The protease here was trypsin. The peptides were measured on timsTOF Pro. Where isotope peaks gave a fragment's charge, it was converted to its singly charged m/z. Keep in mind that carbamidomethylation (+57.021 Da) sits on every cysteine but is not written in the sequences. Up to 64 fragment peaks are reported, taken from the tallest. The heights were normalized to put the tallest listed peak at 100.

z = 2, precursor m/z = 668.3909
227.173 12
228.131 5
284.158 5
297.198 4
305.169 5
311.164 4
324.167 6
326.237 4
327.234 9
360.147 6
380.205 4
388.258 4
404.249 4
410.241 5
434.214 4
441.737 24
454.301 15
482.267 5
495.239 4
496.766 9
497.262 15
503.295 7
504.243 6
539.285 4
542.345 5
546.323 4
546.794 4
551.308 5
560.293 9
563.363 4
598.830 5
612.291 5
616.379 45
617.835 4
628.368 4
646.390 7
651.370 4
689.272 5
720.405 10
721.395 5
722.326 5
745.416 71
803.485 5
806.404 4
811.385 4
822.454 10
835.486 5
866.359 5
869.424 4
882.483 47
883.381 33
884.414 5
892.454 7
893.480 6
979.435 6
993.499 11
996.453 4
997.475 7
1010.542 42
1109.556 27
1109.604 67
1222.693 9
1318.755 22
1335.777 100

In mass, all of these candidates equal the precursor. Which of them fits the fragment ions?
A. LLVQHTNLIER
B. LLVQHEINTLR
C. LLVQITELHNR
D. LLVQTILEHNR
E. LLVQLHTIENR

Pick B, LLVQHEINTLR. Matched b and y ions: 8 for A, 11 for B, 7 for C, 7 for D and 7 for E.

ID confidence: high
Fragment matches:
* 1335.777 = precursor
* 745.416 = y6
* 1109.604 = y9
* 882.483 = y7
* 616.379 = y5
* 1010.542 = y8
* 441.737 = y7++
* 497.262 = y8-NH3++
* 454.301 = b4
* 227.173 = b2
* 993.499 = y8-NH3
* 720.405 = b6
* 1222.693 = y10
* 496.766 = y8-H2O++
* 503.295 = y4
* 546.794 = y9-NH3++